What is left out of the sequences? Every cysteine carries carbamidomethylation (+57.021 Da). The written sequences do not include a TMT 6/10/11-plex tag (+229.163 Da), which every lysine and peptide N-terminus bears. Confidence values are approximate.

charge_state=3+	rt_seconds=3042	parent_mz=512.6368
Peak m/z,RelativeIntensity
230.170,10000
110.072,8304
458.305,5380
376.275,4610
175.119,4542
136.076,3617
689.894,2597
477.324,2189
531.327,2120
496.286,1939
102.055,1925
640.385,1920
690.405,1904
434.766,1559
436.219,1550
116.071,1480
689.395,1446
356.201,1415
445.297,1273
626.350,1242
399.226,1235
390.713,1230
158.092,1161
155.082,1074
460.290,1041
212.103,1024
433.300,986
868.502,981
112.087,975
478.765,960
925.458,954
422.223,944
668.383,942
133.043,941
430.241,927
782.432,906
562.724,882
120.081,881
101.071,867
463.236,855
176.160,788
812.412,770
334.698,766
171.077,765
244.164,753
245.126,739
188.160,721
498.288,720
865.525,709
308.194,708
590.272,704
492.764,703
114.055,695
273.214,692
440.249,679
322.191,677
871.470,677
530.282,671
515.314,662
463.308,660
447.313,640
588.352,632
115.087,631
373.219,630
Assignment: REQPGVYTK, secure, 99%
Chemical formula: C63[13C]8H116N16[15N]2O19
Error: +0.8 ppm
Explained intensity: 34%
Cleavages seen: 6 of 8
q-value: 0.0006
Protein: Plasma kallikrein (KLKB1, A0A8C0NP43)
Residues: 1055-1063
Precursor neutral mass: 1534.889 Da
Order not shown by the fragments: R1-E2, P4-G5
Interpreted peaks:
| m/z | ion |
|---|---|
| 376.275 | y1 |
| 477.324 | y2 |
| 640.385 | y3 |
| 515.314 | b2 |
| 322.191 | b3^2 |
| 399.226 | b5^2 |
| 460.290 | y2-17 |
| 498.288 | b2-17 |
| 626.350 | b3-17 |
| 390.713 | b5-17^2 |
| 440.249 | b6-17^2 |
| 101.071 | imm Q |
| 102.055 | imm E |
| 112.087 | imm R-17 |
| 136.076 | imm Y |
| 230.170 | intact tag |

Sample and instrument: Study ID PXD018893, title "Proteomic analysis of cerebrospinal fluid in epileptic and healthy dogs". The sample was sourced from Canis lupus familiaris. Conditions of this sample: material: cerebrospinal fluid. Protein digestion was performed with trypsin. The instrument in this experiment was Q Exactive Plus.